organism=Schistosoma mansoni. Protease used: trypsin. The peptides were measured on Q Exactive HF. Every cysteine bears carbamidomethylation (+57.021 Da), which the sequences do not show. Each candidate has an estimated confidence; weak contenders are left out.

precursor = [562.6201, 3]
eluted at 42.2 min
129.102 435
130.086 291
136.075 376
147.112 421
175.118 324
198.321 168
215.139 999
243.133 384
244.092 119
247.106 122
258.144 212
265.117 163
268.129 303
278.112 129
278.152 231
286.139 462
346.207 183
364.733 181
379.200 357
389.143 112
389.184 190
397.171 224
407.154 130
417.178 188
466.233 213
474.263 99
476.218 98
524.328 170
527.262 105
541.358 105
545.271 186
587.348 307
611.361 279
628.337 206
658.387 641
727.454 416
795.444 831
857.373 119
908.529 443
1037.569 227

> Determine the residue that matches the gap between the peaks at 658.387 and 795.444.
For a gap of 137.057, the match is histidine (H), with residue mass 137.059.

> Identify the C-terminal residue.
K (lysine).

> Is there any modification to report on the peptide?
None.

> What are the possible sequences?
1) LEEYNELHALQAQK [99%]

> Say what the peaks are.
y1 147.112, y3 346.207, y4 474.263, y5 587.348, y6 658.387, y7 795.444, y8 908.529, y9 1037.569, b2 243.133, y1-H2O 129.102, y1-NH3 130.086, y2-NH3 258.144, a2 215.139, internal-NE 244.092, internal-YN 278.112, internal-EYN-H2O 389.143, internal-EYN 407.154, imm. Y 136.075

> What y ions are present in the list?
y1, y3, y4, y5, y6, y7, y8 and y9.

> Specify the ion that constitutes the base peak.
The peak at m/z 215.139 is a2: the first 2 residues (LE), charge 1+, minus CO.

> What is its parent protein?
ATP synthase F(0) complex subunit e, mitochondrial (G4VJN6), residues 61 to 74.

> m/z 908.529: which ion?
The m/z 908.529 peak is y8, meaning the last 8 residues (LHALQAQK), charge 1+.